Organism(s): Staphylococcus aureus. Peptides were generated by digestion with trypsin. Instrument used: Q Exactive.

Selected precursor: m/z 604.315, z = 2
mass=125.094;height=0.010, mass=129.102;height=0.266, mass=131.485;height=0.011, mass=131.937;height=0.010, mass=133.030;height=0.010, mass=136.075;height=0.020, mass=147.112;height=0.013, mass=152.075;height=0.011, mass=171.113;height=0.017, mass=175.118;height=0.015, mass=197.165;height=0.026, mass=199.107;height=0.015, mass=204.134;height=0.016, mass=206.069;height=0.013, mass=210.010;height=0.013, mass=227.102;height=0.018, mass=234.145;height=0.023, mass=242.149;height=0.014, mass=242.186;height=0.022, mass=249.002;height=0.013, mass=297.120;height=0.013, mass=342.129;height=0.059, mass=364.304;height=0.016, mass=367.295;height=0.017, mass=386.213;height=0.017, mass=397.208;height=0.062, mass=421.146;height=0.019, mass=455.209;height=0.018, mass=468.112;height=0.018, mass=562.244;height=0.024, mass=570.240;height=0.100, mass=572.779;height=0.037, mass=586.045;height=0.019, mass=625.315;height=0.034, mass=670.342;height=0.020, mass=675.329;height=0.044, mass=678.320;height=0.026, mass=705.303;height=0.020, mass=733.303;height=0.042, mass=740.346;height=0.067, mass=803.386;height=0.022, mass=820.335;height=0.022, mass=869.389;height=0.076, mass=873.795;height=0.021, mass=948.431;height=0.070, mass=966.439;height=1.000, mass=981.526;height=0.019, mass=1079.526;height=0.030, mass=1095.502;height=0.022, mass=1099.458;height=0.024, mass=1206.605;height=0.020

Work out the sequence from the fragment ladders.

With a charge of 2+, the precursor at m/z 604.315 amounts to 1206.615 Da as a neutral molecule.

y ions: C-terminus first, starting mass water plus a proton (19.018):
y1 147.112: +128.094 = K
y2 234.145: +87.033 = S
y3 397.208: +163.063 = Y
y5 625.315: +228.107 = possibly D + L/I, or E + V, or M + P (order not shown)
y6 740.346: +115.031 = D
y7 869.389: +129.043 = E
y8 966.439: +97.050 = P
y9 1079.526: +113.087 = L/I
From the end of the y ladder to the whole peptide (MH+): 128.10 = K

Putting the steps together: KLPED[228.107 Da]YSK. This is not a full sequence. L stands for leucine or isoleucine, which have the same mass.

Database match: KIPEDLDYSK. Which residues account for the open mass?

Gap 228.107 -> LD (228.111)
Its calculated mass is 1206.613 Da, and the precursor gives 1206.615.

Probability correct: 0.99
Interpreted peaks:
m/z 129.10: y1-H2O
m/z 136.08: imm(Y)
m/z 147.11: y1
m/z 199.11: PE-CO internal
m/z 227.10: PE internal
m/z 234.15: y2
m/z 242.19: b2
m/z 342.13: PED internal
m/z 397.21: y3
m/z 570.24: PEDLD internal
m/z 625.32: y5
m/z 733.30: PEDLDY internal
m/z 740.35: y6
m/z 869.39: y7
m/z 948.43: y8-H2O
m/z 966.44: y8
m/z 1079.53: y9